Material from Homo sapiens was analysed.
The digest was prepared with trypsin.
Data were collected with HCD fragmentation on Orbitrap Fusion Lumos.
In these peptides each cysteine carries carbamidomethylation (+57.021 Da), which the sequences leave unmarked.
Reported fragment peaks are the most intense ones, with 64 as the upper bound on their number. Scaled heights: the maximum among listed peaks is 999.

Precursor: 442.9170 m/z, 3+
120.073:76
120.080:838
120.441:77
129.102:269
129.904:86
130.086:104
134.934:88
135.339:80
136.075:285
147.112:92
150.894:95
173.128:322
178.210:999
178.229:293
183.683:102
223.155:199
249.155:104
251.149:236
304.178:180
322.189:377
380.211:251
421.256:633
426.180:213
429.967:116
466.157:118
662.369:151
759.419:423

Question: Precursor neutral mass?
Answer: (m/z − 1.00728) × 3 = 1325.729 Da.

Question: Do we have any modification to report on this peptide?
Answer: Yes, it has a diglycine remnant of ubiquitin on K8.

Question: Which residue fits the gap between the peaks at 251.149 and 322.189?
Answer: Delta = 71.040; match: alanine (A) (residue mass 71.037).

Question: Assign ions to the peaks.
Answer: 147.11 = y1 +K, 662.37 = y4 +CK[GG]I, 759.42 = y5 +P, 380.21 = y5²⁺, 251.15 = b2 +HI, 322.19 = b3 +A, 421.26 = b4 +V, 129.10 = y1-H2O, 130.09 = y1-NH3, 304.18 = b3-H2O, 223.16 = a2, 120.08 = immonium F

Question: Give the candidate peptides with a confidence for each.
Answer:
#1 HIAVFPCK[GG]IK (0.99)

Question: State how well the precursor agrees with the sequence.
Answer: A theoretical m/z of 442.9165 puts the error at +1.0 ppm.

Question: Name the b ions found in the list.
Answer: b2, b3 and b4.

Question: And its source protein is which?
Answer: Eukaryotic translation initiation factor 5B (EIF5B, O60841), residues 1086 to 1095.

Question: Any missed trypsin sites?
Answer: The peptide contains none.